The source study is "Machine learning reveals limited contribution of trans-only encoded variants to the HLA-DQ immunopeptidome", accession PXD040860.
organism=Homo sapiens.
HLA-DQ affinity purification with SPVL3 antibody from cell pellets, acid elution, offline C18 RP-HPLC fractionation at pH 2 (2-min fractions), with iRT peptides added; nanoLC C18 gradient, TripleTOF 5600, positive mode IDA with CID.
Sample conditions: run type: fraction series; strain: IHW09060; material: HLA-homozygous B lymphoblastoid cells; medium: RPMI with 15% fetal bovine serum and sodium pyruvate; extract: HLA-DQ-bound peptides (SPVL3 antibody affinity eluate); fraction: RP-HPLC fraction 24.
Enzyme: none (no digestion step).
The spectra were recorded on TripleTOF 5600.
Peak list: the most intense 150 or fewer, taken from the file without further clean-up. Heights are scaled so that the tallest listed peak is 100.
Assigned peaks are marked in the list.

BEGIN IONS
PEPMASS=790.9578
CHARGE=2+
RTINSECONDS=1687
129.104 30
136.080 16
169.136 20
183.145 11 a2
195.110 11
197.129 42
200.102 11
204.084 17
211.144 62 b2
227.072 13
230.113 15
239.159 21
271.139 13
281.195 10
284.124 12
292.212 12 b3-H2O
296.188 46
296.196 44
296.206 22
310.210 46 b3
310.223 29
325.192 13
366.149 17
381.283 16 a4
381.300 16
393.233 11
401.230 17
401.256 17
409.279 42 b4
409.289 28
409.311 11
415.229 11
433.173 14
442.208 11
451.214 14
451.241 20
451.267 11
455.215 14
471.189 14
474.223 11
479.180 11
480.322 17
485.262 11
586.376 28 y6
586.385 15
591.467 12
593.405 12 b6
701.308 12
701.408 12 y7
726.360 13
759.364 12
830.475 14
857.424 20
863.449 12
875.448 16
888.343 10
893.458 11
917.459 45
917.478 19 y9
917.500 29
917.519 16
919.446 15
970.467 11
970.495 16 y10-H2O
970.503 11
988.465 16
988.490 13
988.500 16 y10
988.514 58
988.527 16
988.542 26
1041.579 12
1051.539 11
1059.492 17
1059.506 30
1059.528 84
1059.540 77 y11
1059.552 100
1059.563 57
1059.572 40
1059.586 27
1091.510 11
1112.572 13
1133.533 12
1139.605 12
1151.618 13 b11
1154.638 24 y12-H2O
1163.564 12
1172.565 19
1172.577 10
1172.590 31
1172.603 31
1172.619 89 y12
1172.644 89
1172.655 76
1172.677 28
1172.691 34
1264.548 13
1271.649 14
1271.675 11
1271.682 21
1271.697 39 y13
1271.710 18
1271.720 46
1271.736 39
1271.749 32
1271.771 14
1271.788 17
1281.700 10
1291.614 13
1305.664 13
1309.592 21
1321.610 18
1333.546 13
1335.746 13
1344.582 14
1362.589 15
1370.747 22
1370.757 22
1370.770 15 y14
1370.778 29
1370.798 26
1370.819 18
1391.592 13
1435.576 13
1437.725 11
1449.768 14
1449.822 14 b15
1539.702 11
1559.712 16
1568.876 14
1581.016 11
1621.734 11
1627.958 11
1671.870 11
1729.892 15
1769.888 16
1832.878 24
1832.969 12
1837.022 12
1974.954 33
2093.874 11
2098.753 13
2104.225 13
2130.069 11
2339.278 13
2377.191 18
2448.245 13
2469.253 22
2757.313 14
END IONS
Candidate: IPVVIAASEDRLGGAI
Assignment confidence: almost certain, 99%
Monoisotopic mass: 1579.8934 Da | Precursor mass error: +4.9 ppm | Bond coverage: 10 of 15 | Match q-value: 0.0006 | From protein: Glycosyltransferase 8 domain-containing protein 1 (GLT8D1, Q68CQ7) | Residues: 66-81 | Stretches of unproven order: I1-P2, S8-E9, L12-A15